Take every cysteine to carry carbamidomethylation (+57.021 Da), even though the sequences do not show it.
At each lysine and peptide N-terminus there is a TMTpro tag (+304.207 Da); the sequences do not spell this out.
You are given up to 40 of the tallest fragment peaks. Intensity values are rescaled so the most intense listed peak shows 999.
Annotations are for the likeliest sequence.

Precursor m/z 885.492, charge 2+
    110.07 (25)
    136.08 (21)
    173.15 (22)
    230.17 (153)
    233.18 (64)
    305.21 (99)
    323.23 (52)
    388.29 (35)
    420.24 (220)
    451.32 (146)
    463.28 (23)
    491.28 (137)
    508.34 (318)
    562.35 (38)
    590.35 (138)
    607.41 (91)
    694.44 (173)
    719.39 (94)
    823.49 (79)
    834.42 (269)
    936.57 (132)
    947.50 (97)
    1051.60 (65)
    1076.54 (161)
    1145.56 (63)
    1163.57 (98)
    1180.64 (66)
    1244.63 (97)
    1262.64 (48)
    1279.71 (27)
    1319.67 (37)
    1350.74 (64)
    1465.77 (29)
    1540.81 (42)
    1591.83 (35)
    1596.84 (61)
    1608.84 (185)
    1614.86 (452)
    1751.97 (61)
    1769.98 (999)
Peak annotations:
y1+	451.32
y2+	508.34
y3+	607.41
y4+	694.44
y5+	823.49
y6+	936.57
y7+	1051.60
y8+	1180.64
y9+	1279.71
y10+	1350.74
b1+	420.24
b2+	491.28
b3+	590.35
b4+	719.39
b5+	834.42
b6+	947.50
b7+	1076.54
b8+	1163.57
b9+	1262.64
b10+	1319.67
b8-H2O+	1145.56
b9-H2O+	1244.63
a2+	463.28
a3+	562.35
prec+	1769.98
tag ion	305.21
Top candidate: DAVEDLESVGK
Reliability: very high, 99%
Mods: only the fixed ones | Calculated mass: 1768.9704 Da | Matched intensity: 75% | Bond coverage: 10 of 10 | Species: Homo sapiens | Order not fixed by the main ion series: none

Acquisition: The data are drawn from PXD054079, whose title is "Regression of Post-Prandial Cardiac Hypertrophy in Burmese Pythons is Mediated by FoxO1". organism=Python bivittatus. The sample: material: heart ventricle tissue; mixed: pooled feeding timepoints (TMT multiplex). The peptides come from proteins digested with trypsin. The data come from Q Exactive HF-X. Processing: isotope clusters collapsed and converted to charge 1; other peaks left as measured.